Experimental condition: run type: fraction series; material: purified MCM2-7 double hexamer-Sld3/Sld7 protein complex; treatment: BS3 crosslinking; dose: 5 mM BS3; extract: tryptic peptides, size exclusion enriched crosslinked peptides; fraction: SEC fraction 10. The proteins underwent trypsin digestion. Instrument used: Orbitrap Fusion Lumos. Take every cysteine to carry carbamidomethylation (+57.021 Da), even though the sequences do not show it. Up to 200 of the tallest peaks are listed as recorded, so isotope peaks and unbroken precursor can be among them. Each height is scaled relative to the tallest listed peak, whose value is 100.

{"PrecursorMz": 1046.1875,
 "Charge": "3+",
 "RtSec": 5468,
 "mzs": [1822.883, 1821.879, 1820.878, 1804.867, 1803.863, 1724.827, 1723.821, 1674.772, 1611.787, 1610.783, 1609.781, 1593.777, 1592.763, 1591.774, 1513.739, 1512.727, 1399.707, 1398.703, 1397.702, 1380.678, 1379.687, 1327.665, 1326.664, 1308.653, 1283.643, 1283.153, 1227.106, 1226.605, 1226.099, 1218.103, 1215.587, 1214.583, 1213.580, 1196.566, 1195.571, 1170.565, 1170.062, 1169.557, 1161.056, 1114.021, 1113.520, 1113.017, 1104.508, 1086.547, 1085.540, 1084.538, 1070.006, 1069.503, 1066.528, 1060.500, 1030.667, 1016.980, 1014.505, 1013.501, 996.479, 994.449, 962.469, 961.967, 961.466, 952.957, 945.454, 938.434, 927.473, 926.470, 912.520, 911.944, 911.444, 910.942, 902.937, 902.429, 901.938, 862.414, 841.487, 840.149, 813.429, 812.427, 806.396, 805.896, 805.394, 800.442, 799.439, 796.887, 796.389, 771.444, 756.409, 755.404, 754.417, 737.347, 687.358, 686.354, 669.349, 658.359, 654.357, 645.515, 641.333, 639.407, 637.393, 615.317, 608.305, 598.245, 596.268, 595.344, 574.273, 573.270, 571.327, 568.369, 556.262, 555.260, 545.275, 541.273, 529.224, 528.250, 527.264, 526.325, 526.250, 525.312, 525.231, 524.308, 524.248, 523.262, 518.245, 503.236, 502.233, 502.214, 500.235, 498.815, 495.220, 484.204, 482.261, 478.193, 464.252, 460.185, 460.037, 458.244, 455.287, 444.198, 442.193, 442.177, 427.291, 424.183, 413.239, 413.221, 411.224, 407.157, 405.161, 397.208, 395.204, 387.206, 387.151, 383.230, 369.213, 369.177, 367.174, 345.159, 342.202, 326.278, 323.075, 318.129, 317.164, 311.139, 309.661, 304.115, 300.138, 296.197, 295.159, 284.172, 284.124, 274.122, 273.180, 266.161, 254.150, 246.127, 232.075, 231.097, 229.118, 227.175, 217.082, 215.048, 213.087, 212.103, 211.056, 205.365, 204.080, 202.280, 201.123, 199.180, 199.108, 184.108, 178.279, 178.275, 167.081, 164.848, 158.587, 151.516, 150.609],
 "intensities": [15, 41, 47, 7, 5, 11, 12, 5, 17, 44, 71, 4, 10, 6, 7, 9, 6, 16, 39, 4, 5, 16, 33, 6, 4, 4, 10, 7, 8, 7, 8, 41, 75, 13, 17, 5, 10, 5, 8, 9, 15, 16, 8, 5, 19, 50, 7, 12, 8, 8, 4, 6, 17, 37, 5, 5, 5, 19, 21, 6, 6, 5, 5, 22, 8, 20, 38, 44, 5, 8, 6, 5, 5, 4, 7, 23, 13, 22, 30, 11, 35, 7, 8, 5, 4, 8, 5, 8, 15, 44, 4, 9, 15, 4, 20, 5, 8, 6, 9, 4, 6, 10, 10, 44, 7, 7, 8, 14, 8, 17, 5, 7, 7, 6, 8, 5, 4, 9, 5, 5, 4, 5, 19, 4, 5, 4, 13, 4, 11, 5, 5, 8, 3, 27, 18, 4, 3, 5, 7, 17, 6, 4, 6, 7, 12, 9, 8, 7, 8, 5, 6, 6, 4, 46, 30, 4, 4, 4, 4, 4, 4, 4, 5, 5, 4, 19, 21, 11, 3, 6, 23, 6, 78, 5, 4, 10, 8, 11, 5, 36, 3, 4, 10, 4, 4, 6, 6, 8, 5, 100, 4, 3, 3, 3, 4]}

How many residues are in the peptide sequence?
Number of residues: 29.

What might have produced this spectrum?
ACILDILLSSETPNPDAIEASNGTIQEHK
Posterior probability: 0.99

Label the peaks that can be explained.
184.108 is int(PN-CO), 199.108 is int(TP), 199.180 is int(IL-CO), 201.123 is int(LS), 204.080 is a_2, 212.103 is int(PN), 213.087 is int(PD), 217.082 is int(SE), 227.175 is int(IL), 229.118 is int(LD), 231.097 is int(ET), 232.075 is b_2, 246.127 is int(CI-CO), 266.161 is y_2-H2O, 274.122 is int(CI), 284.124 is int(PDA), 284.172 is y_2, 304.115 is int(SSE), 317.164 is a_3, 318.129 is int(SET), 342.202 is int(ILD), 345.159 is b_3, 387.206 is int(CIL), 395.204 is y_3-H2O, 397.208 is int(PDAI), 405.161 is int(SSET), 424.183 is int(PNPD), 427.291 is int(ILLS), 442.193 is int(ETPN), 455.287 is int(ILDI), 458.244 is b_4, 495.220 is int(PNPDA), 502.233 is int(CILD), 503.236 is int(CILD) M+1, 523.262 is y_4-H2O, 524.248 is y_4-NH3, 526.250 is int(PDAIE), 541.273 is y_4, 545.275 is a_5, 555.260 is b_5-H2O, 556.262 is b_5-H2O M+1, 573.270 is b_5, 574.273 is b_5 M+1, 608.305 is int(PNPDAI), 654.357 is y_5, 658.359 is a_6, 686.354 is b_6, 687.358 is b_6 M+1, 755.404 is y_6, 756.409 is y_6 M+1, 771.444 is a_7, 796.389 is y_15-H2O²⁺, 796.887 is y_15-H2O²⁺ M+1, 799.439 is b_7, 800.442 is b_7 M+1, 805.394 is y_15²⁺, 805.896 is y_15²⁺ M+1, 806.396 is y_15²⁺ M+2, 812.427 is y_7, 813.429 is y_7 M+1, 862.414 is y_16²⁺, 901.938 is y_17-H2O²⁺, 902.429 is y_17-NH3²⁺, 902.937 is y_17-NH3²⁺ M+1, 910.942 is y_17²⁺, 911.444 is y_17²⁺ M+1, 911.944 is y_17²⁺ M+2, 912.520 is b_8, 926.470 is y_8, 927.473 is y_8 M+1, 952.957 is y_18-NH3²⁺, 961.466 is y_18²⁺, 961.967 is y_18²⁺ M+1, 962.469 is y_18²⁺ M+2, 996.479 is y_9-NH3, 1013.501 is y_9, 1014.505 is y_9 M+1, 1016.980 is y_19-H2O²⁺, 1060.500 is y_20-H2O²⁺, 1066.528 is y_10-H2O, 1069.503 is y_20²⁺, 1070.006 is y_20²⁺ M+1, 1084.538 is y_10, 1085.540 is y_10 M+1, 1086.547 is y_10 M+2, 1104.508 is y_21-NH3²⁺, 1113.017 is y_21²⁺, 1113.520 is y_21²⁺ M+1, 1114.021 is y_21²⁺ M+2, 1161.056 is y_22-NH3²⁺, 1169.557 is y_22²⁺, 1170.062 is y_22²⁺ M+1, 1170.565 is y_22²⁺ M+2, 1195.571 is y_11-H2O, 1196.566 is y_11-H2O M+1, 1213.580 is y_11, 1214.583 is y_11 M+1, 1215.587 is y_11 M+2, 1226.099 is y_23²⁺, 1226.605 is y_23²⁺ M+1, 1227.106 is y_23²⁺ M+2, 1308.653 is y_12-H2O, 1326.664 is y_12, 1327.665 is y_12 M+1, 1379.687 is y_13-H2O, 1397.702 is y_13, 1398.703 is y_13 M+1, 1399.707 is y_13 M+2, 1512.727 is y_14, 1513.739 is y_14 M+1, 1591.774 is y_15-H2O, 1592.763 is y_15-NH3, 1593.777 is y_15-NH3 M+1, 1609.781 is y_15, 1610.783 is y_15 M+1, 1611.787 is y_15 M+2, 1723.821 is y_16, 1724.827 is y_16 M+1, 1803.863 is y_17-NH3, 1804.867 is y_17-NH3 M+1, 1820.878 is y_17, 1821.879 is y_17 M+1, 1822.883 is y_17 M+2

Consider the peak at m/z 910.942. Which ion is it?
m/z 910.942 is y_17²⁺: the last 17 residues (PNPDAIEASNGTIQEHK), charge 2+.

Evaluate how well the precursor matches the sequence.
The error is +0.4 ppm relative to the theoretical m/z of 1046.1871.

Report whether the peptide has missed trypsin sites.
It has none.

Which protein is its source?
DNA replication regulator SLD3 (SLD3, P53135), residues 350 to 378.